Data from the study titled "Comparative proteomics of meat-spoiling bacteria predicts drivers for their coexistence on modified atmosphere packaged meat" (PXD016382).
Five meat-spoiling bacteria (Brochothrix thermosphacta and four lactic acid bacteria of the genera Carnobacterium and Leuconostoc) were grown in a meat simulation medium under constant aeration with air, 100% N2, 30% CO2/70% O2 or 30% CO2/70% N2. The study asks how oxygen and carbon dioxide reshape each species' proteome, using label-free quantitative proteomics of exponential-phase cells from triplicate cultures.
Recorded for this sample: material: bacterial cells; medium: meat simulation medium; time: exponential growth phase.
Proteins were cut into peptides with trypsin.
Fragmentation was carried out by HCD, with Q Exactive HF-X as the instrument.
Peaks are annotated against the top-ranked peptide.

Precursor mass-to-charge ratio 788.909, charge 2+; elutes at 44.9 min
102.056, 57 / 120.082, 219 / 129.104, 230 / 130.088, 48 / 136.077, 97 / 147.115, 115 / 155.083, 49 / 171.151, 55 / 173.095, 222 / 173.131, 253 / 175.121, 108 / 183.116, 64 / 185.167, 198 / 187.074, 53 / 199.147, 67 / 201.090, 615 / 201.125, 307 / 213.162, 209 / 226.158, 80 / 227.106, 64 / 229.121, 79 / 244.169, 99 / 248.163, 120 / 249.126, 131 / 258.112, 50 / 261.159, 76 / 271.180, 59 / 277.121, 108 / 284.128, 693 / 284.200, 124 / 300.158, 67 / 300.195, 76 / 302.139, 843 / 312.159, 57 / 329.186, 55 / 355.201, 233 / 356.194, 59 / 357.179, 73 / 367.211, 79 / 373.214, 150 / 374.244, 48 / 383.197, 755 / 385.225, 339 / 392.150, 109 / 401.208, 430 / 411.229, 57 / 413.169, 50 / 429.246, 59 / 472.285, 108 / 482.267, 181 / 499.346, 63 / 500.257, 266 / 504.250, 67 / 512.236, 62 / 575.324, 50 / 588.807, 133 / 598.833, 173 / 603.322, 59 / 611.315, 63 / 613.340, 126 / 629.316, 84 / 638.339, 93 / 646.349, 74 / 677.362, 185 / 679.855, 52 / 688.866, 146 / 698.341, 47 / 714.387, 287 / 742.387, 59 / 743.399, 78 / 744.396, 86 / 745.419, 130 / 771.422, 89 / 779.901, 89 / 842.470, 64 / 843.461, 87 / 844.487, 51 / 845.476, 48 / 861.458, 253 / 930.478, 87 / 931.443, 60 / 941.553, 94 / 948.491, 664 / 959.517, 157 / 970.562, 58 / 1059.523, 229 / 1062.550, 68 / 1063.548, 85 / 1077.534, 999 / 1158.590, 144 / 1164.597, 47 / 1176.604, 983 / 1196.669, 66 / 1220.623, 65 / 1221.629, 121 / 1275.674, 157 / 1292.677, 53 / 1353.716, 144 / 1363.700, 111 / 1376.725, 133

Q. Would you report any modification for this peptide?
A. No, there is none to report.

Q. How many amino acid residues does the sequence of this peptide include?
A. Its length is 14 residues.

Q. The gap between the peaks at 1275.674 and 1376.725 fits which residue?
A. Observed difference: 101.051. Matching residue: threonine (T). Residue mass: 101.048.

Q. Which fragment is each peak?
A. 102.056 is imm E | 120.082 is imm F | 129.104 is y1-H2O+ | 130.088 is y1-NH3+ | 147.115 is y1+ | 171.151 is VV-CO internal | 173.095 is a2+ | 173.131 is TV-CO internal | 183.116 is TV-H2O internal | 199.147 is VV internal | 201.090 is b2+ | 201.125 is TV internal | 229.121 is VE internal | 248.163 is y2+ | 249.126 is FT internal | 284.128 is b3-H2O+ | 300.195 is TVV internal | 302.139 is b3+ | 367.211 is y3-H2O+ | 373.214 is a4+ | 383.197 is b4-H2O+ | 385.225 is y3+ | 401.208 is b4+ | 482.267 is b5-H2O+ | 500.257 is y4+ | 588.807 is y10++ | 611.315 is b6-H2O+ | 613.340 is y5+ | 629.316 is b6+ | 638.339 is y11++ | 679.855 is y12-H2O++ | 688.866 is y12++ | 698.341 is b7-H2O+ | 714.387 is y6+ | 779.901 is precursor-H2O++ | 861.458 is y7+ | 930.478 is y8-H2O+ | 948.491 is y8+ | 1059.523 is y9-H2O+ | 1077.534 is y9+ | 1158.590 is y10-H2O+ | 1176.604 is y10+ | 1275.674 is y11+ | 1376.725 is y12+

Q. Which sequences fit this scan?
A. AETVVESFTLDHTK, probability 0.99

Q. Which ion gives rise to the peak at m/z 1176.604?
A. m/z 1176.604: y10+, the last 10 residues (VESFTLDHTK), charge 1+.

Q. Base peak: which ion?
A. The ion y9+ gives the peak at m/z 1077.534; it corresponds to the last 9 residues (ESFTLDHTK), charge 1+.

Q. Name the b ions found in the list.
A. b2, b3, b4 and b6.